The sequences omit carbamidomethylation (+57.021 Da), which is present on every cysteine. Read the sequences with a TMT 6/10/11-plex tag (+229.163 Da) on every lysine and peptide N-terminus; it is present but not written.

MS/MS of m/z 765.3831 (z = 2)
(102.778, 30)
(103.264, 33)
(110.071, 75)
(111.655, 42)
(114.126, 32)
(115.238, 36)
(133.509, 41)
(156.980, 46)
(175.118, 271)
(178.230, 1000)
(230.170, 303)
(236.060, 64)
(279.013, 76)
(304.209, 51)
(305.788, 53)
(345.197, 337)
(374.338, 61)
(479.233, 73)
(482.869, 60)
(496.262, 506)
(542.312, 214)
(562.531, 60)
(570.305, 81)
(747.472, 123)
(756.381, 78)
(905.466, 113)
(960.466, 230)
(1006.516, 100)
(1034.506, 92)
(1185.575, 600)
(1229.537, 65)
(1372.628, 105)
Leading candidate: DGPAPTHEPSHR (fairly confident)
Modifications: only the fixed ones
Chemical formula: C62[13C]4H101N20[15N]O21
Calculated monoisotopic mass: 1528.7585 Da
Error: -4.5 ppm
Protein match: Coiled-coil domain containing 9 (Ccdc9, M0RA86)
Location: 290-301
Order not shown by the fragments: G2-A4, P5-H7, P9-H11
Fragment assignments: y1 (175.118) | y4 (496.262) | y8 (960.466) | y11 (1185.575) | b1 (345.197) | b4 (570.305) | b7 (905.466) | b8 (1034.506) | y4-17 (479.233) | a4 (542.312) | a8 (1006.516) | p-18^2+ (756.381) | imm(H) (110.071) | whole tag (230.170)

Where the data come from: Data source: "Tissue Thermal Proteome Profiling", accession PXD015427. Sample from Rattus norvegicus. Thermal proteome profiling is applied to tissues from animals dosed with the histone deacetylase inhibitor panobinostat, and to whole blood, to map proteome-wide thermal stability and organ-specific target and off-target engagement. Samples heated across a temperature range are multiplexed with TMT10 labels, so each run holds several temperature points. Proteolysis was carried out with trypsin. Setup: Q Exactive, HCD.